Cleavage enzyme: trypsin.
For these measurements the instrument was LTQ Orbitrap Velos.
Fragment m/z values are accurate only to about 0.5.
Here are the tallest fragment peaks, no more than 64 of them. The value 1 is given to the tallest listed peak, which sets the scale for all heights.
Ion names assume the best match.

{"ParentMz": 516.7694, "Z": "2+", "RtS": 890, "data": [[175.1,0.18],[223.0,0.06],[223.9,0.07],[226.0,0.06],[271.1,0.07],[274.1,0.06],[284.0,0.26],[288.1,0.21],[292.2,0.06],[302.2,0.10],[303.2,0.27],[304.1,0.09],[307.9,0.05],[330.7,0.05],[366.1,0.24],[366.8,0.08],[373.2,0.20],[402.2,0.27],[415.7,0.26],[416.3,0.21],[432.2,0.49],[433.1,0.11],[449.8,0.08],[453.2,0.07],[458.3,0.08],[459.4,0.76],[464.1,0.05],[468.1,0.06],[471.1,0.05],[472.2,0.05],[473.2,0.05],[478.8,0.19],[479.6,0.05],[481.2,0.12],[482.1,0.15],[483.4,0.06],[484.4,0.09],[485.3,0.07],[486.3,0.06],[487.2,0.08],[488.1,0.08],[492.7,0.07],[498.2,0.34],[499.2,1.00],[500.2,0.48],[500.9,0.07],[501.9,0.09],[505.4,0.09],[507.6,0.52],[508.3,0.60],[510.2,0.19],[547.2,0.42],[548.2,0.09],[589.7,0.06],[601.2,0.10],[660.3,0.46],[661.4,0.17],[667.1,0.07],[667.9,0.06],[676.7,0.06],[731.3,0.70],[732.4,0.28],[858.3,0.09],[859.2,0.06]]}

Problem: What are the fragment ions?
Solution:
m/z 304.1: y2 +ER
m/z 432.2: y3 +K
m/z 547.2: y4 +D
m/z 660.3: y5 +L
m/z 330.7: y5++
m/z 731.3: y6 +A
m/z 366.1: y6++
m/z 415.7: y7++ +V
m/z 459.4: y8++ +S
m/z 302.2: b3 +DSV
m/z 373.2: b4 +A
m/z 486.3: b5 +L
m/z 601.2: b6 +D
m/z 858.3: b8 +KE
m/z 284.0: b3-H2O
m/z 468.1: b5-H2O
m/z 175.1: y1 or a2
m/z 507.6: prec-H2O++
m/z 433.1: y3 isotope
m/z 548.2: y4 isotope
m/z 661.4: y5 isotope
m/z 732.4: y6 isotope

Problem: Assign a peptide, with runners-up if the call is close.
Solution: DSVALDKER, probability 99%

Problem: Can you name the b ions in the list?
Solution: b3, b4, b5, b6 and b8.

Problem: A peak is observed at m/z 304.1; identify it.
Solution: It is y2 at m/z 304.1: the last 2 residues (ER), charge 1+.

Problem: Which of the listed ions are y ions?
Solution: y2, y3, y4, y5, y6, y7 and y8.

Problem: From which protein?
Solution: Zinc finger CCCH domain-containing protein 13 (Zc3h13, E9Q784), residues 1469 to 1477.